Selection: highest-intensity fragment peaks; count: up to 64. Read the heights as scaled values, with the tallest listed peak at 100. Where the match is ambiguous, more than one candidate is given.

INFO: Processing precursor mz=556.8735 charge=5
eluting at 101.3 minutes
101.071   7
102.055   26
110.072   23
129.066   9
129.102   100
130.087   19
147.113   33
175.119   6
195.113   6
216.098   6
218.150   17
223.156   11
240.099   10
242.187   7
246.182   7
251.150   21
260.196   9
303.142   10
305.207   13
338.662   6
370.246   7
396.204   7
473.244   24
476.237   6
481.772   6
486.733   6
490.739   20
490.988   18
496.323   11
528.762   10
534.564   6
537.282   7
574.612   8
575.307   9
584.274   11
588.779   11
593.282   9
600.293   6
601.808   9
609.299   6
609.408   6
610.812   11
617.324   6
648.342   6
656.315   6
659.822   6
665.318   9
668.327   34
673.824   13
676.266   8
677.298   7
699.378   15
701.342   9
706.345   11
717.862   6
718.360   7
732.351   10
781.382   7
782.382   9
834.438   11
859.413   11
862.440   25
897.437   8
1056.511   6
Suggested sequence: KLQSEDSAKTEEVDEEKKMVEEAK (99%)
Backbone bonds with an ion: 17 of 23; Protein match: Tyrosine-protein kinase BAZ1B (BAZ1B, Q9UIG0); Protein positions: 1121-1144; Taxon: Homo sapiens; Observed mass: 2779.331 Da
Annotation: 129.10 -> y1-H2O; 668.33 -> y11 2+; 147.11 -> y1; 102.06 -> Imm-E; 130.09 -> y1-NH3; 218.15 -> y2; 673.82 -> b12 2+; 706.35 -> y6; 859.41 -> b8; 610.81 -> y10 2+; 834.44 -> y7; 732.35 -> y19 3+; 665.32 -> b12-NH3 2+; 701.34 -> b6; 782.38 -> y13 2+; 601.81 -> y10-H2O 2+; 575.31 -> y5; 897.44 -> y15 2+; 242.19 -> b2; 718.36 -> y12 2+ isotope; 370.25 -> b3; 537.28 -> y9-H2O 2+; 101.07 -> Imm-Q; 476.24 -> y4; 600.29 -> b11-H2O 2+; 659.82 -> y11-NH3 2+; 481.77 -> y8 2+; 717.86 -> y12 2+; 609.30 -> b11 2+

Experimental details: Organism: Homo sapiens. Conditions of this sample: material: cell line; strain: PEO1. The peptides come from proteins digested with trypsin. Acquired with HCD fragmentation.